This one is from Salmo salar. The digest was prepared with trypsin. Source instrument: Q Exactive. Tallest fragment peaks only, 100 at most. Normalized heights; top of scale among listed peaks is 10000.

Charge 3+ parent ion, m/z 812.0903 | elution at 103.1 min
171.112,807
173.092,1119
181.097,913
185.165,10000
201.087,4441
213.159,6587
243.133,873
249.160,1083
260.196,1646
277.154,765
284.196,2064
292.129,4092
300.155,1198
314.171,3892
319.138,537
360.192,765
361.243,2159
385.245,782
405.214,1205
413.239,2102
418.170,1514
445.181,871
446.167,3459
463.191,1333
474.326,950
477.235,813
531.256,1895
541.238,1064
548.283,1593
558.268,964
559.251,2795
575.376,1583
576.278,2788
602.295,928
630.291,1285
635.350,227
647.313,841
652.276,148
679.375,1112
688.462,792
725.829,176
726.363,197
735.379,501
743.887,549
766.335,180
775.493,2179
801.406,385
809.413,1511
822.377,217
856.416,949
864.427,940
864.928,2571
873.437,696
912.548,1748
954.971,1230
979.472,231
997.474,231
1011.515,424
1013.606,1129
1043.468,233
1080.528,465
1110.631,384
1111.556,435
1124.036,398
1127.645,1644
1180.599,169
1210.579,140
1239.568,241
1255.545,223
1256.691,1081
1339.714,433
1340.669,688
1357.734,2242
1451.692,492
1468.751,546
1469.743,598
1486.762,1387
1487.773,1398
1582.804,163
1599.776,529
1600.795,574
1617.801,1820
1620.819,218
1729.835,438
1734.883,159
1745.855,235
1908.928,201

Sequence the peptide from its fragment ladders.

From precursor m/z 812.0903 and charge 3+, the neutral mass comes to 2433.249 Da.

y ladder (C-terminus first), start = water + proton (19.018):
y2 260.196: +241.178 = tentatively K + L/I, order unknown
y3 361.243: +101.047 = T
y4 474.326: +113.083 = L/I
y5 575.376: +101.050 = T
y6 688.462: +113.086 = L/I
y7 775.493: +87.031 = S
y8 912.548: +137.055 = H
y9 1013.606: +101.058 = T
y10 1127.645: +114.039 = N
y11 1256.691: +129.046 = E
y12 1357.734: +101.043 = T
y13 1486.762: +129.028 = E
y14 1617.801: +131.039 = M
y15 1745.855: +128.054 = Q
y16 1908.928: +163.073 = Y
What remains between the final y ion and the whole peptide (MH+)? 525.33 = an unread stretch

From the N-terminus, the b series, with one proton (1.007) as its origin:
b2 213.159: +212.152 = tentatively L/I + V, order unknown
b3 284.196: +71.037 = A
b4 413.239: +129.043 = E

The complement of y 1908.928 lies 113.10 from b 413.239: L/I

Result: {212.152}AELYQMETENTHSLTLT{241.178}, incomplete where a mass is shown. I and L are not distinguished.

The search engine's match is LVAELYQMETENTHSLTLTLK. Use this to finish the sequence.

212.152 Da is LV, whose residues add up to 212.152.
241.178 Da is LK, whose residues add up to 241.179.
Calculated mass 2433.246 Da; observed 2433.249 Da.

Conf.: 99%
Matched peaks: internal-VA = 171.112; internal-AE-CO = 173.092; a2+ = 185.165; internal-AE = 201.087; b2+ = 213.159; internal-EL = 243.133; internal-LY-CO = 249.160; y2+ = 260.196; internal-LY = 277.154; b3+ = 284.196; internal-YQ = 292.129; internal-VAE = 300.155; internal-AEL = 314.171; y3+ = 361.243; a4+ = 385.245; internal-LYQ = 405.214; b4+ = 413.239; y4+ = 474.326; internal-AELY = 477.235; y5+ = 575.376; y12++ = 679.375; y6+ = 688.462; y13-NH3++ = 735.379; y13++ = 743.887; y7+ = 775.493; y14++ = 809.413; y15-H2O++ = 864.427; y15-NH3++ = 864.928; y15++ = 873.437; y8+ = 912.548; y16++ = 954.971; y17++ = 1011.515; y9+ = 1013.606; y10-NH3+ = 1110.631; y19++ = 1111.556; y10+ = 1127.645; y11+ = 1256.691; y12-H2O+ = 1339.714; y12+ = 1357.734; y13-H2O+ = 1468.751; y13-NH3+ = 1469.743; y13+ = 1486.762; y13+ M+1 = 1487.773; y14-H2O+ = 1599.776; y14-NH3+ = 1600.795; y14+ = 1617.801; y15+ = 1745.855; y16+ = 1908.928